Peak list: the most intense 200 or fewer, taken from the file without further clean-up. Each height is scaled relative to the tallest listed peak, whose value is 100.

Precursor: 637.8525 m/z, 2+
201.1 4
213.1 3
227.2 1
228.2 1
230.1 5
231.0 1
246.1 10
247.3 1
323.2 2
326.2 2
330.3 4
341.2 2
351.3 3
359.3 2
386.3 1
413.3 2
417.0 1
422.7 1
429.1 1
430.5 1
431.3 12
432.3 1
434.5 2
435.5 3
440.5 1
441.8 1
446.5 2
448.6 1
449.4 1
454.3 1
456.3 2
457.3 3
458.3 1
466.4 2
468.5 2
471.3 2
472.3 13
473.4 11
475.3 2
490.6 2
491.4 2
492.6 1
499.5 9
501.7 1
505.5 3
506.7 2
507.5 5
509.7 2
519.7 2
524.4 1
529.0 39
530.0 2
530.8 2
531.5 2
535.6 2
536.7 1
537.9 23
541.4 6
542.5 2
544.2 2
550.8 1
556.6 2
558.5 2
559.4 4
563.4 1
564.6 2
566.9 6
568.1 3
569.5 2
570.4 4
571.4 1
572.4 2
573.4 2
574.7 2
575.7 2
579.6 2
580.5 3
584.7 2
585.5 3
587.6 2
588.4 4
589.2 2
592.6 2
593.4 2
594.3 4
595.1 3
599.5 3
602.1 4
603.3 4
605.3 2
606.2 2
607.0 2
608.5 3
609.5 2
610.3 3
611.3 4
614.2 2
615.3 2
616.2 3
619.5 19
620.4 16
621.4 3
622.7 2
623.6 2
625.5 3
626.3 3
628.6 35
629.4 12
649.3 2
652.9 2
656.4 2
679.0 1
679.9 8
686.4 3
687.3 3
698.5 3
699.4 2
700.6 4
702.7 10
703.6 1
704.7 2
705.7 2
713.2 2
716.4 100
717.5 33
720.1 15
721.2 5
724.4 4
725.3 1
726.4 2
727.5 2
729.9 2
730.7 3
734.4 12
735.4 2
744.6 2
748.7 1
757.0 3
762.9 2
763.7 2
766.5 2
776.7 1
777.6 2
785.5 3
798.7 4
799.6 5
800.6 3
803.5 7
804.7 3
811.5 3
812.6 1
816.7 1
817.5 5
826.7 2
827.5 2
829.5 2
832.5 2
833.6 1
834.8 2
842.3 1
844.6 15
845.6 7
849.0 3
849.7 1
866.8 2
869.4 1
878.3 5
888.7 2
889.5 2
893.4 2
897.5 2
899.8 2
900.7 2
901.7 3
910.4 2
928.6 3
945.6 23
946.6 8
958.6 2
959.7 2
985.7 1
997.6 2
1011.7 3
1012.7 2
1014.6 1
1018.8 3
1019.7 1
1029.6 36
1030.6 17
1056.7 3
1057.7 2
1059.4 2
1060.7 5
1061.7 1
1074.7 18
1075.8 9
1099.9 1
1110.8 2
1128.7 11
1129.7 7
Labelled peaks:
* 246.1 = y2
* 330.3 = b3
* 413.3 = b4-H2O
* 431.3 = b4
* 432.3 = b4 isotope
* 472.3 = y4
* 529.0 = y9-H2O++
* 537.9 = y9++
* 541.4 = b5-H2O
* 542.5 = b5-H2O isotope
* 559.4 = b5
* 619.5 = y5
* 628.6 = precursor-H2O++
* 698.5 = y6-H2O
* 716.4 = y6
* 717.5 = y6 isotope
* 785.5 = b7-H2O
* 803.5 = b7
* 844.6 = y7
* 845.6 = y7 isotope
* 928.6 = y8-NH3
* 945.6 = y8
* 946.6 = y8 isotope
* 1029.6 = b9
* 1030.6 = b9 isotope
* 1056.7 = y9-H2O
* 1074.7 = y9
* 1075.8 = y9 isotope
* 1128.7 = b10
* 1129.7 = b10 isotope
Putative peptide: SIETKPFPEVK
Probability: 99%
Modified residues: none
Chemical formula: C59H95N13O18
Intensity explained: 51%
Cleavages seen: 8 of 10
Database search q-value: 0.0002
Order not fixed by the main ion series: S1-I2, P8-E9

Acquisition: Experimental condition: run type: fraction series; organism: Methanosaeta and Candidatus Velamenicoccus archaeovorus (enrichment culture); material: cells; medium: methanogenic medium with limonene as carbon source; extract: 10 000 S pellet (10kS cells); fraction: gel slice 04. Enzyme used for proteolysis: trypsin. Precursors were fragmented using CID; instrument: LTQ Orbitrap Velos. The fragment scans are low resolution (about ±0.5 m/z).